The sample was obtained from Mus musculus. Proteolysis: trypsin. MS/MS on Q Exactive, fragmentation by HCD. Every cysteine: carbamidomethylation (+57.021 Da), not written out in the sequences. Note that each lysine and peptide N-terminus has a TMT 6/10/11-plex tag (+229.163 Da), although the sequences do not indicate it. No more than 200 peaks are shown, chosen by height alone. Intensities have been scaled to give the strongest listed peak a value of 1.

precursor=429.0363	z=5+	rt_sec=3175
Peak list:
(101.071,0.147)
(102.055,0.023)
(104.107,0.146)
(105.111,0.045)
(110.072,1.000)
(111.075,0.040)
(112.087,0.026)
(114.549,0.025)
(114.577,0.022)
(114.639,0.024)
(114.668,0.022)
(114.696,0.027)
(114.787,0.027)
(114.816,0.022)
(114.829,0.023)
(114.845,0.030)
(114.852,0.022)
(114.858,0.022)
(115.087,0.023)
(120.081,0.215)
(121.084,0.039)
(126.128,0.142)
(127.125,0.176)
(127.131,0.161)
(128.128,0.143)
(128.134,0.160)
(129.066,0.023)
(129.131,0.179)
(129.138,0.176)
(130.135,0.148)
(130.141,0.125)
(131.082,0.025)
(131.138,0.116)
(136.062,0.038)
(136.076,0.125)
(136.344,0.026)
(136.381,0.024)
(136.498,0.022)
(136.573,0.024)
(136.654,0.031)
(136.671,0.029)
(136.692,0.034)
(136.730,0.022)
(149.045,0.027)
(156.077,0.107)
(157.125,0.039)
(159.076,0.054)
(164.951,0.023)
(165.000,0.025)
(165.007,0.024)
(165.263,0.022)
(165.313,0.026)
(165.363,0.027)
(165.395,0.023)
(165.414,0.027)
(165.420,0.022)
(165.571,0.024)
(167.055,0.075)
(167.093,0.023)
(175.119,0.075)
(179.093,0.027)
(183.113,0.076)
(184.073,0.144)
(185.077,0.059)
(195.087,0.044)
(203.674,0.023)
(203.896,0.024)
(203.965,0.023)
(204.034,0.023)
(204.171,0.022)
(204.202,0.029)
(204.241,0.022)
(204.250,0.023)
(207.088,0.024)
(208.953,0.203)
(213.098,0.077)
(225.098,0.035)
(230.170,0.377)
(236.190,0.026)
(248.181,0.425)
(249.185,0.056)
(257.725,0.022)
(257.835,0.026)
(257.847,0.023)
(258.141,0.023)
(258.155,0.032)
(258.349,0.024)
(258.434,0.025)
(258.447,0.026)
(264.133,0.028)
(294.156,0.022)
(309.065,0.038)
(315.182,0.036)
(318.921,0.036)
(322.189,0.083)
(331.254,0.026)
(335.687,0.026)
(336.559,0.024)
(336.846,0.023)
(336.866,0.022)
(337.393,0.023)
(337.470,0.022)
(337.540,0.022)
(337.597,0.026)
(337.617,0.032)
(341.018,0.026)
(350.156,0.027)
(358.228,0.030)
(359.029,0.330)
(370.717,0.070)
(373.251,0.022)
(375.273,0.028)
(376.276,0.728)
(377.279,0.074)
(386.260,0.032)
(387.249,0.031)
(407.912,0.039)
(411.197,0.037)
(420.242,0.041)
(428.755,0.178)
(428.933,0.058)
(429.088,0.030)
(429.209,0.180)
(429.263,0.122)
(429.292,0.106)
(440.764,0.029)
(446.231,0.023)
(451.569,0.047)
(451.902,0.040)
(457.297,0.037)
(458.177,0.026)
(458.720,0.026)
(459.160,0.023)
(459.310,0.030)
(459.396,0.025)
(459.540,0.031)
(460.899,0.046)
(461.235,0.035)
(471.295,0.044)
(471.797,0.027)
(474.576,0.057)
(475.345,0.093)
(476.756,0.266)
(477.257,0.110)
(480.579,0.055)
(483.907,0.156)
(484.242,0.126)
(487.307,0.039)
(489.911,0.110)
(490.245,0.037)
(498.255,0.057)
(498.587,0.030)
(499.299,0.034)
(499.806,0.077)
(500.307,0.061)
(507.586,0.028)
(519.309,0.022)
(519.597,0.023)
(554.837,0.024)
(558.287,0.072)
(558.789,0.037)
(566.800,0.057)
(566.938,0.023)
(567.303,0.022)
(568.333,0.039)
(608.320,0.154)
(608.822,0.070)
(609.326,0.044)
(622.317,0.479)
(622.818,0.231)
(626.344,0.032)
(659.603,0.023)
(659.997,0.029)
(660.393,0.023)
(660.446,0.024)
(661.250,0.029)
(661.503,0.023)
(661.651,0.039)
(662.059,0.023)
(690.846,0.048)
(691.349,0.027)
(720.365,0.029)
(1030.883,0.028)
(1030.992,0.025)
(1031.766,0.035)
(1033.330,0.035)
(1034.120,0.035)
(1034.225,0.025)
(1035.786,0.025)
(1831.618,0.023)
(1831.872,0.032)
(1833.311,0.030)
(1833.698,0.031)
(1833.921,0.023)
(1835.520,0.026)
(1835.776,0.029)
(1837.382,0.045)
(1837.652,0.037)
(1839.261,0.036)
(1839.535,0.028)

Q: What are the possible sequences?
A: QERPPDYQHSAQVK (0.99)

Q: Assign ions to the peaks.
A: 110.072 -> Imm-H; 376.276 -> y1; 622.317 -> b8^2; 230.170 -> tag ion; 476.756 -> b6^2; 622.818 -> b8^2 M+1; 129.131 -> tag reporter; 127.125 -> tag reporter; 129.138 -> tag reporter; 127.131 -> tag reporter; 128.134 -> tag reporter; 130.135 -> tag reporter; 101.071 -> Imm-Q; 128.128 -> tag reporter; 126.128 -> tag reporter; 130.141 -> tag reporter; 136.076 -> Imm-Y; 131.138 -> tag reporter; 477.257 -> b6^2 M+1; 489.911 -> b10^3; 475.345 -> y2; 322.189 -> b3^2; 377.279 -> y1 M+1; 558.287 -> b7^2; 370.717 -> b4^2; 690.846 -> b9^2; 460.899 -> b9^3; 111.075 -> Imm-H M+1; 490.245 -> b10^3 M+1; 558.789 -> b7^2 M+1; 461.235 -> b9^3 M+1; 626.344 -> b3-17; 358.228 -> b1; 440.764 -> y6-18^2; 691.349 -> b9^2 M+1; 112.087 -> Imm-R-17; 102.055 -> Imm-E

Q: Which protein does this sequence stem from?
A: Extended synaptotagmin-2 (Esyt2, Q3TZZ7), residues 584 to 597.

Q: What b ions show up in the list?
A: b1, b3, b4, b6, b7, b8, b9 and b10.

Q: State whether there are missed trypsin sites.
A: No missed sites.